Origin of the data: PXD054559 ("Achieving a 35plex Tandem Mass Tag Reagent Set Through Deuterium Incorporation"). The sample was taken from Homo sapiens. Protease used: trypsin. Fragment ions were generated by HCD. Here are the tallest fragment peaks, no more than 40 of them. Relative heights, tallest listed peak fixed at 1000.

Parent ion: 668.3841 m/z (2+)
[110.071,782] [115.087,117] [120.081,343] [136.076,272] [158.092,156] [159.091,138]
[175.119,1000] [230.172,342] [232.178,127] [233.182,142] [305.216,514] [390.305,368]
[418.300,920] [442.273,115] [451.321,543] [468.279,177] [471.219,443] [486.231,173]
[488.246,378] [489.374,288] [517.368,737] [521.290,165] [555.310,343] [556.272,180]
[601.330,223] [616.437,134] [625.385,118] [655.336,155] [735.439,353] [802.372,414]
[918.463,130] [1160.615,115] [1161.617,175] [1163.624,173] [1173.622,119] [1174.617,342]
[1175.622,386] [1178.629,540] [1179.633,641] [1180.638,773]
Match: [TMTpro]-LVW[Dioxidation]IPSER, probability 0.90
Modifications: a TMTpro tag on the N-terminus and dioxidation on W3
Elemental formula: C55[13C]7H99N13[15N]2O17
Calculated monoisotopic mass: 1334.7519 Da
Precursor error: +1.3 ppm
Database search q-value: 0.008
Source protein: Myosin-10 (MYH10, P35580)
Location: 35-42
Organism: Homo sapiens
Measured neutral mass: 1334.754 Da
Matched peaks:
158.092  y1-NH3
159.091  immonium W
175.119  y1
305.216  cleaved tag
390.305  a1
418.300  b1
471.219  y4-NH3
488.246  y4
489.374  a2
517.368  b2
601.330  y5
735.439  b3
802.372  y6-NH3
918.463  y7